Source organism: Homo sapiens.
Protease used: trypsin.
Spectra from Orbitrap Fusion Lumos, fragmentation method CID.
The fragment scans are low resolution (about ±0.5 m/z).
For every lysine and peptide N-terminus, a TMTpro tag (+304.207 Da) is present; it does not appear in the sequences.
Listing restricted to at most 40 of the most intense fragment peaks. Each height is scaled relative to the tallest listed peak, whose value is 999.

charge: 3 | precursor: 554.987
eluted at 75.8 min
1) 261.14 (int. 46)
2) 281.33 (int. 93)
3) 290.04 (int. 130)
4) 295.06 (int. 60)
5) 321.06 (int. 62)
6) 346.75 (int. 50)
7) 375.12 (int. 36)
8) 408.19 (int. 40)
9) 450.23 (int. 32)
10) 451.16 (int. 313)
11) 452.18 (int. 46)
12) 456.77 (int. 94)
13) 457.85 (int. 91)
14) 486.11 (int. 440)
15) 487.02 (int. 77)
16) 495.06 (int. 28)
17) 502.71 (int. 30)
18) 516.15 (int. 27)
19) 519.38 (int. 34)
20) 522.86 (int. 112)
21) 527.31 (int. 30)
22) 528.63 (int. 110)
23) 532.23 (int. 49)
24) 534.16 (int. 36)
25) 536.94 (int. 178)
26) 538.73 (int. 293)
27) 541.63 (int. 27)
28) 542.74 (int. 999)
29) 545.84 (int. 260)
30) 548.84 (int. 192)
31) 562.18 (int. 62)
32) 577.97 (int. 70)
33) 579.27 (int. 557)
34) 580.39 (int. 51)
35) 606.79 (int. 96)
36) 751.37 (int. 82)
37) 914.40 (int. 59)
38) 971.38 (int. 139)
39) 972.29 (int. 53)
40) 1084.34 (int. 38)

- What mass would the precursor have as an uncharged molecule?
  Using (m/z − 1.00728) × 3, the mass is 1661.939 Da.

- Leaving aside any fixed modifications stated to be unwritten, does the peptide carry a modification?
  No reportable modification.

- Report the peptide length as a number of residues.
  A total of 10 residues.

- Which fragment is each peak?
  - 290.04: y2++
- 346.75: y3++
- 375.12: y4++
- 451.16: y1
- 452.18: y1 isotope
- 456.77: y5++
- 486.11: b7++
- 542.74: b8++
- 548.84: prec-H2O+++
- 562.18: y2-NH3
- 577.97: y8++
- 579.27: y2
- 580.39: y2 isotope
- 606.79: b9++
- 751.37: b5
- 914.40: b6
- 971.38: b7
- 972.29: b7 isotope
- 1084.34: b8

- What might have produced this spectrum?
  GFGGQYGIQK
Confidence in the match: 0.99